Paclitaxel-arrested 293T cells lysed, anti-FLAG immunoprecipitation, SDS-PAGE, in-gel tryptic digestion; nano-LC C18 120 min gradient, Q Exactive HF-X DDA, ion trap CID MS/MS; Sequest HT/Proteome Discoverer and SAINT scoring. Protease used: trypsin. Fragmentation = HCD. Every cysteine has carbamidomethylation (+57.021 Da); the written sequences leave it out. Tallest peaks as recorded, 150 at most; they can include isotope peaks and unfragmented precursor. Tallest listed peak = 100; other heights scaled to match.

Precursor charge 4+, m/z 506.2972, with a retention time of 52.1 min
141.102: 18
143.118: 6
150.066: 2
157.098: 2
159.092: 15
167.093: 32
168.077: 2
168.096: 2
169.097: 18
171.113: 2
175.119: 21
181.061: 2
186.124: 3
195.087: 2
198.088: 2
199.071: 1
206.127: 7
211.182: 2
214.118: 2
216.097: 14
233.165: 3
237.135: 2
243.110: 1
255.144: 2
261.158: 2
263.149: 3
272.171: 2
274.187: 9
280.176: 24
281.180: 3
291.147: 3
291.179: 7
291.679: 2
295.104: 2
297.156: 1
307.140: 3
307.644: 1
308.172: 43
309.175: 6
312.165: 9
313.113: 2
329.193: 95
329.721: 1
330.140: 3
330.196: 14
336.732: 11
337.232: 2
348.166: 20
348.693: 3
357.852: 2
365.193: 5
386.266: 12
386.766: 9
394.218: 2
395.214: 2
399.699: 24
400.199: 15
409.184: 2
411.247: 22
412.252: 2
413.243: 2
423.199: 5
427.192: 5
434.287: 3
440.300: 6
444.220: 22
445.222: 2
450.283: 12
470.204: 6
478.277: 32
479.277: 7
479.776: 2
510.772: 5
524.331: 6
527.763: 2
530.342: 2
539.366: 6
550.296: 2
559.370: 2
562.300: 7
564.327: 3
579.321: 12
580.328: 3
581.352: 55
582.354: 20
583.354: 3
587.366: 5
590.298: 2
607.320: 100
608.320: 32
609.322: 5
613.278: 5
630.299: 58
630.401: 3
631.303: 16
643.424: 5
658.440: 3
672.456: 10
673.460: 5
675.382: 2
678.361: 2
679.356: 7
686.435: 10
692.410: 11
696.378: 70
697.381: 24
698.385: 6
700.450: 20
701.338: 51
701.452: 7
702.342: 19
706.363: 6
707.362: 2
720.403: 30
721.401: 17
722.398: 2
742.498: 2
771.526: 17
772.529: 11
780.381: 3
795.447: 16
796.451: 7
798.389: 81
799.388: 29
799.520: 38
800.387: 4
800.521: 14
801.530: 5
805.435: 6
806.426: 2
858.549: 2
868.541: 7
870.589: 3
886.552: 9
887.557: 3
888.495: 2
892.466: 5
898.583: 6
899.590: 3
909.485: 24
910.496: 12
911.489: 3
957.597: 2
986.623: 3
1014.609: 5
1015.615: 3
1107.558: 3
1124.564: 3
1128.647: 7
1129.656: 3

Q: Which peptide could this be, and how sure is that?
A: VGLLRFLVSQNVDGLHVR
Conf.: confident

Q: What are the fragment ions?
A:
175.119 → y1
274.187 → y2
411.247 → y3
206.127 → y3++
524.331 → y4
581.352 → y5
291.179 → y5++
696.378 → y6
348.693 → y6++
795.447 → y7
909.485 → y8
157.098 → b2
539.366 → b5
686.435 → b6
799.520 → b7
898.583 → b8
394.218 → y3-NH3
564.327 → y5-NH3
678.361 → y6-H2O
679.356 → y6-NH3
892.466 → y8-NH3
1107.558 → y10-NH3
658.440 → a6
771.526 → a7
870.589 → a8
308.172 → int(GLH)
330.140 → int(SQN)
423.199 → int(DGLH)
440.300 → int(GLLR)
530.342 → int(LLRF)
291.679 → y5++ isotope
309.175 → int(GLH) isotope
412.252 → y3 isotope
582.354 → y5 isotope
583.354 → y5 2nd isotope
697.381 → y6 isotope
698.385 → y6 2nd isotope
772.529 → a7 isotope
796.451 → y7 isotope
800.521 → b7 isotope
801.530 → b7 2nd isotope
899.590 → b8 isotope
910.496 → y8 isotope